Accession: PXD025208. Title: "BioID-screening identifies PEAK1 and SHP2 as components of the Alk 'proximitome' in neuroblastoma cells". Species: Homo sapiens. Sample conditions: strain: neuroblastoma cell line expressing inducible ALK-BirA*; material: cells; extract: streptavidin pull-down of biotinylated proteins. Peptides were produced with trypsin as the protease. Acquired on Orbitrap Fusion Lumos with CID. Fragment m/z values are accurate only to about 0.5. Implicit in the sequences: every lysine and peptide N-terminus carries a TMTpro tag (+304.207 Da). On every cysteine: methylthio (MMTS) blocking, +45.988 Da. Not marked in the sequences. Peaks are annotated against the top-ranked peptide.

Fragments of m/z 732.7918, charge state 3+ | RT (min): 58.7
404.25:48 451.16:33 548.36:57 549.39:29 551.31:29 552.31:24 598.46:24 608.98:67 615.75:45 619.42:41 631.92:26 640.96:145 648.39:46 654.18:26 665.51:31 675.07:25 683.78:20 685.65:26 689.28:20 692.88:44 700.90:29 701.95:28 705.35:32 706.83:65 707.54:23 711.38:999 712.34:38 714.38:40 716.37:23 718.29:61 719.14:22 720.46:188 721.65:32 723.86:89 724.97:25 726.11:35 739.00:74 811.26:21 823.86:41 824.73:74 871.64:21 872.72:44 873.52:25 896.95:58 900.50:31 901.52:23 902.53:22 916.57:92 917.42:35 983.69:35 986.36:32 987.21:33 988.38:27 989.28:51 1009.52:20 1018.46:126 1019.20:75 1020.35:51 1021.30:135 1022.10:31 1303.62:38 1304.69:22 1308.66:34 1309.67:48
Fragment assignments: y4+ = 720.46 | y6+ = 916.57 | y7++ = 675.07 | b1+ = 404.25 | b2+ = 551.31 | b3+ = 648.39 | b6++ = 640.96 | b8++ = 739.00 | y4+ iso1 = 721.65 | y6+ iso1 = 917.42
Peptide candidates:
1. VM[Oxidation]PLSKPVPATK [0.99]
Calculated mass: 2195.3533 Da; Precursor mass error: +0.1 ppm; Cleavages seen: 6 of 11; From protein: Kinesin-like protein KIF1A (KIF1A, Q12756); Neutral mass: 2195.354 Da; Order not shown by the fragments: L4-S5, P7-V8, P9-K12